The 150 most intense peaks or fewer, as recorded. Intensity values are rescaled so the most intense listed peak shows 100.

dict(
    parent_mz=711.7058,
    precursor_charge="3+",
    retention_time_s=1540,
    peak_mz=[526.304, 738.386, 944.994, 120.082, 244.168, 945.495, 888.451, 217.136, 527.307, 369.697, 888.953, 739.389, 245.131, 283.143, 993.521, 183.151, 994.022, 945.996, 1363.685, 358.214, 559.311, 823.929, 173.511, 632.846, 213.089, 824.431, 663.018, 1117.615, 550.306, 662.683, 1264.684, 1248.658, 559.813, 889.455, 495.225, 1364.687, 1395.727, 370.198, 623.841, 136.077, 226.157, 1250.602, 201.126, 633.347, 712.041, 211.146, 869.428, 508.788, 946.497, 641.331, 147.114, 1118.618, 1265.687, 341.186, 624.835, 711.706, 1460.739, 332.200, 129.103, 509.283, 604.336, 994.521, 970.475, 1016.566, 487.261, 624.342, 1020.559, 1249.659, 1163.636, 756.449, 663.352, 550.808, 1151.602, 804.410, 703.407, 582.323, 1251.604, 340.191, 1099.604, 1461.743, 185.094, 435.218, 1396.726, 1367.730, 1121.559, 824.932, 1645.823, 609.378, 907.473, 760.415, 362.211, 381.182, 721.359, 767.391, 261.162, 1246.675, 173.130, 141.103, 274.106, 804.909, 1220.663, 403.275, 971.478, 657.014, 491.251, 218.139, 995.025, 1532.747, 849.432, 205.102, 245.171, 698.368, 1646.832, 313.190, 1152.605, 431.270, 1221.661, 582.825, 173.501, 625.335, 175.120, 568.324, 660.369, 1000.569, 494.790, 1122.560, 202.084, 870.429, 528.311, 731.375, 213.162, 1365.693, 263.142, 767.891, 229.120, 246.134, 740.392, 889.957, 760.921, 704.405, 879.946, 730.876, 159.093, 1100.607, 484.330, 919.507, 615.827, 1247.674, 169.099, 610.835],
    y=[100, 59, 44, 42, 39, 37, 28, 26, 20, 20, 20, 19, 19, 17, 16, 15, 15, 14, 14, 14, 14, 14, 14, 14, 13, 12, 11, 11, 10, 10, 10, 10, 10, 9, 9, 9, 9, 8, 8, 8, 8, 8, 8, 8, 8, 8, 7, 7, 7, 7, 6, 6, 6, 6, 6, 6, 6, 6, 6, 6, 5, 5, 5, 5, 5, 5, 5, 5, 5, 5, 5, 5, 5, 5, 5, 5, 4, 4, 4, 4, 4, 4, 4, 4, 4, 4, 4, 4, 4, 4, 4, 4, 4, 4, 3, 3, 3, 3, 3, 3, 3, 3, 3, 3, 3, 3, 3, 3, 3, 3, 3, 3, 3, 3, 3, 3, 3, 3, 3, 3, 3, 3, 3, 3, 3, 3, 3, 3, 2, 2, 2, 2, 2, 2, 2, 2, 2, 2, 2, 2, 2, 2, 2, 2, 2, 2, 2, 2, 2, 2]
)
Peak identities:
imm(F): 120.082
y1-H2O: 129.103
imm(Y): 136.077
internal PA-CO: 141.103
y1: 147.114
internal PA: 169.099
internal PL-CO: 183.151
internal PD-CO: 185.094
internal PL: 211.146
internal PD: 213.089
a2: 217.136
a2 iso1: 218.139
y2-H2O: 226.157
y2: 244.168
b2: 245.131
y2 iso1: 245.171
b2 iso1: 246.134
internal PAN: 283.143
internal PLE: 340.191
y3-NH3: 341.186
b3: 358.214
y7²⁺: 369.697
y7²⁺ iso1: 370.198
internal PDPA: 381.182
y8²⁺: 435.218
b4: 487.261
internal PDPAN: 495.225
y5: 526.304
y5 iso1: 527.307
y5 iso2: 528.311
b9²⁺: 582.323
b9²⁺ iso1: 582.825
internal PLEIR: 609.378
b10-H2O²⁺: 623.841
b10-H2O²⁺ iso1: 624.342
b10²⁺: 632.846
b10²⁺ iso1: 633.347
y6: 641.331
y17³⁺: 662.683
y17³⁺ iso1: 663.018
y17³⁺ iso2: 663.352
b11²⁺: 698.368
precursor³⁺: 711.706
precursor³⁺ iso1: 712.041
y7-NH3: 721.359
y7: 738.386
y7 iso1: 739.389
y7 iso2: 740.392
b6: 756.449
y13²⁺: 767.391
y13²⁺ iso1: 767.891
b13²⁺: 804.410
b13²⁺ iso1: 804.909
y14²⁺: 823.929
y14²⁺ iso1: 824.431
y14²⁺ iso2: 824.932
y8: 869.428
y8 iso1: 870.429
b15-NH3²⁺: 879.946
b15²⁺: 888.451
b15²⁺ iso1: 888.953
b15²⁺ iso2: 889.455
b15²⁺ iso3: 889.957
y16²⁺: 944.994
y16²⁺ iso1: 945.495
y16²⁺ iso2: 945.996
y16²⁺ iso3: 946.497
y9: 970.475
y9 iso1: 971.478
y17²⁺: 993.521
y17²⁺ iso1: 994.022
y17²⁺ iso2: 994.521
y17²⁺ iso3: 995.025
b8: 1000.569
b9: 1163.636
b10-H2O: 1246.675
b10-H2O iso1: 1247.674
b10: 1264.684
b10 iso1: 1265.687
a11: 1367.730
b11: 1395.727
b11 iso1: 1396.726
Plausible peptides: {"FPLEIRPFYTMPDPANPK": "99%"}
Mods: none
Chemical formula: C101H149N23O26S
Precursor mass error: +8.9 ppm
Share of listed intensity explained: 75%
Cleavages seen: 15 of 17
Source protein: Aspartate--tRNA ligase, cytoplasmic (DPS1, P04802)
Taxon: Saccharomyces cerevisiae
Measured neutral mass: 2132.096 Da
Residues the ladder does not order: P7-F8, P14-A15

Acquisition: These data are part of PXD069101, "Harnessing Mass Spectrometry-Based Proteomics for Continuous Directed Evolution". Source organism: Saccharomyces cerevisiae. Freeze-dried yeast cells lysed in SDS buffer with heat and sonication, SP3 trypsin digestion; nanoflow C18 reversed-phase LC (26 min gradient) on Orbitrap Fusion, DDA, label-free (MaxQuant LFQ). Sample details: method: nano C18 LC, Orbitrap Fusion DDA, label-free. Proteolysis: trypsin. Which fragmentation method? HCD.